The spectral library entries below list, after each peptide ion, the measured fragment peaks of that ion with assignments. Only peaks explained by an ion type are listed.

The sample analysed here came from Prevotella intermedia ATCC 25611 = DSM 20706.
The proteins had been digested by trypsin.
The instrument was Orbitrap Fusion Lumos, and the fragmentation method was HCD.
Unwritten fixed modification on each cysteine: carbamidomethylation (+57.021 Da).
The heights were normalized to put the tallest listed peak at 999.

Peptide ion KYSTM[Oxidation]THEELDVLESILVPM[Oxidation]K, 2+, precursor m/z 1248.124
129.102 37 y1-H2O
147.113 41 y1
230.150 49 y2-CH4SO
245.096 192 internal PM[Oxidation]
294.148 94 y2
314.207 16 internal SIL
327.203 434 y3-CH4SO
330.166 17 internal LES
373.191 40 y3-H2O
391.201 999 y3
426.271 72 y4-CH4SO
490.270 65 y4
539.357 18 y5-CH4SO
603.352 22 y5
676.296 75 b11²⁺
676.797 92 b11²⁺+i
725.830 59 b12²⁺
782.372 55 b13²⁺
801.390 29 b7-CH4SO
846.893 48 b14²⁺
847.393 87 b14²⁺+i
865.387 31 b7
881.404 78 b15-H2O²⁺
890.408 46 b15²⁺
930.433 24 b8-CH4SO
931.434 25 b8-CH4SO+i
937.944 28 b16-H2O²⁺
938.446 81 b16-NH3²⁺
946.951 21 b16²⁺
994.430 32 b8
1003.493 23 b17²⁺
1059.471 18 b9-CH4SO
1123.466 18 b9
1172.558 23 b10-CH4SO
1236.555 16 b10
1287.580 24 b11-CH4SO
1351.577 32 b11
1386.649 28 b12-CH4SO
1450.650 27 b12
1563.739 18 b13
1564.734 26 b13+i
1941.974 18 b17-CH4SO
ID confidence: confident, 99%

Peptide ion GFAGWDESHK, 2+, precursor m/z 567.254
84.081 28 immonium K-NH3
110.071 117 immonium H
120.081 424 immonium F
129.066 31 internal AG
129.102 77 y1-H2O
130.086 37 y1-NH3
147.113 84 y1
159.092 100 immonium W
177.102 999 a2
187.087 17 b2-H2O
191.118 35 internal FA-CO
205.097 668 b2
216.113 27 internal GW-CO
219.113 20 internal FA
225.098 39 internal SH
244.108 46 internal GW
258.124 17 b3-H2O
266.161 51 y2-H2O
276.134 125 b3
284.172 152 y2
305.161 37 a4
315.146 19 b4-H2O
333.156 45 b4
353.194 22 y3-H2O
371.204 150 y3
392.667 47 y6-NH3²⁺
401.181 57 y6²⁺
429.691 134 y7²⁺
456.200 15 y8-H2O²⁺
465.210 143 y8²⁺
465.711 144 y8²⁺+i
469.168 29 internal DESH
482.236 40 y4-H2O
500.246 102 y4
597.263 43 y5-H2O
615.274 317 y5
801.351 137 y6
840.363 54 y7-H2O
858.374 470 y7
911.397 38 y8-H2O
912.403 43 y8-H2O+i
929.411 379 y8
ID confidence: confident, 99%

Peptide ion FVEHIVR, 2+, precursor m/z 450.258
86.096 170 immonium L/I
102.055 33 immonium E
110.071 141 immonium H
112.087 31 immonium R-NH3
120.081 921 immonium F
158.092 42 y1-NH3
175.119 269 y1
185.165 43 internal IV-CO
201.123 49 internal VE-CO
213.160 23 internal IV
219.149 838 a2
229.118 40 internal VE
247.144 187 b2
249.098 96 internal EH-H2O
251.151 43 internal HI
257.161 16 y2-NH3
262.669 299 y4²⁺
267.109 91 internal EH
274.188 158 y2
318.185 231 y5-H2O²⁺
327.190 124 y5²⁺
362.183 42 internal EHI-H2O
366.177 35 internal VEH
369.261 101 y3-H2O
376.725 185 y6²⁺
380.193 92 internal EHI
387.272 285 y3
479.261 37 internal VEHI
485.252 32 a4
507.303 27 y4-NH3
513.247 36 b4
524.331 506 y4
635.363 110 y5-H2O
636.353 49 y5-NH3
653.373 999 y5
752.441 180 y6
ID confidence: confident, 99%

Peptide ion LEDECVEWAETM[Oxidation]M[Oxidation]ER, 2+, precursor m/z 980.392
133.043 230 immonium C(cam)
159.091 70 immonium W
175.119 256 y1
215.139 458 a2
243.134 518 b2
356.107 127 internal EDE-H2O
358.161 567 b3
371.138 105 internal ECV-H2O
374.121 117 internal EDE
387.098 122 internal DEC-H2O
389.149 274 internal ECV
405.107 565 internal DEC
451.200 103 y3
459.208 91 a4
469.195 78 b4-H2O
487.203 343 b4
504.180 105 internal DECV
534.151 95 internal EDEC
598.233 97 y4
635.282 390 y5-CH4SO
647.233 145 b5
699.279 284 y5
746.309 143 b6
764.326 513 y6-CH4SO
828.323 402 y6
835.362 806 y7-CH4SO
899.359 543 y7
1021.440 895 y8-CH4SO
1085.439 652 y8
1132.470 195 b9
1150.483 999 y9-CH4SO
1214.484 587 y9
1249.550 259 y10-CH4SO
1250.550 330 y10-CH4SO+i
1409.574 122 y11-CH4SO
ID confidence: confident, 99%